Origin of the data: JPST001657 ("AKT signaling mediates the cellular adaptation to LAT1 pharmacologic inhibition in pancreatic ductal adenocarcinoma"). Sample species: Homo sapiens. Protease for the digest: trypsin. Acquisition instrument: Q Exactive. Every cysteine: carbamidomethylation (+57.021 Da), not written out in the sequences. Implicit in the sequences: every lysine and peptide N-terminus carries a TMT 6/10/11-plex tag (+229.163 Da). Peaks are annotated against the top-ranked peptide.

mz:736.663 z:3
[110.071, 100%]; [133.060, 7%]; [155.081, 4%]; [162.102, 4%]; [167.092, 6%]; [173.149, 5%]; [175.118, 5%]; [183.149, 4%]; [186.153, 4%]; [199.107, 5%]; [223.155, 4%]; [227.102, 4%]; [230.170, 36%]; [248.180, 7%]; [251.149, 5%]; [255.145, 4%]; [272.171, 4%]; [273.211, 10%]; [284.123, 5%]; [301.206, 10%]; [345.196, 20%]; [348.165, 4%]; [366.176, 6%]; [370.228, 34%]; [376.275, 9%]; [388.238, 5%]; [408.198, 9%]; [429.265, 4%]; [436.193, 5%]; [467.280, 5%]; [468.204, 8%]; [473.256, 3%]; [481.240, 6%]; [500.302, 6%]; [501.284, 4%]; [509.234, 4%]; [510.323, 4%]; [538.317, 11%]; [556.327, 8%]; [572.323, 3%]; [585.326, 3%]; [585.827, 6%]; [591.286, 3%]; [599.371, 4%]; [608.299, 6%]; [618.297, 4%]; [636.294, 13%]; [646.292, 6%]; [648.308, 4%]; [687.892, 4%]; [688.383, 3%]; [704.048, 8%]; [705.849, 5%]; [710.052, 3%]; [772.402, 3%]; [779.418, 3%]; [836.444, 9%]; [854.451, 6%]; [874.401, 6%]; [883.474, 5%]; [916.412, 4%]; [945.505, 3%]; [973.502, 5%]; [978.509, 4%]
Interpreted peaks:
- 110.071: H immonium
- 133.060: y1
- 155.081: PG internal
- 199.107: PE-CO internal
- 223.155: HL-CO internal
- 227.102: PE internal
- 230.170: whole tag
- 251.149: HL internal
- 273.211: a1
- 284.123: PEG internal
- 301.206: b1
- 366.176: HLD internal
- 370.228: b2-H3PO4
- 436.193: PGSGH internal
- 467.280: b3-H3PO4
- 468.204: b2
- 509.234: PEGPGA internal
- 538.317: b4-H3PO4
- 591.286: PGAHLD internal
- 608.299: a4
- 636.294: b4
- 705.849: b14-H3PO4 2+
- 779.418: b7-H3PO4
- 836.444: b8-H3PO4
- 916.412: b8-H2O
- 973.502: b9-H3PO4
Proposed peptides:
1. AS[Phospho]PAPGSGHPEGPGAHLDMN [90%]
PTMs: phosphorylation on S2
Protein's organism: Homo sapiens
Specificity: one end was not made by the enzyme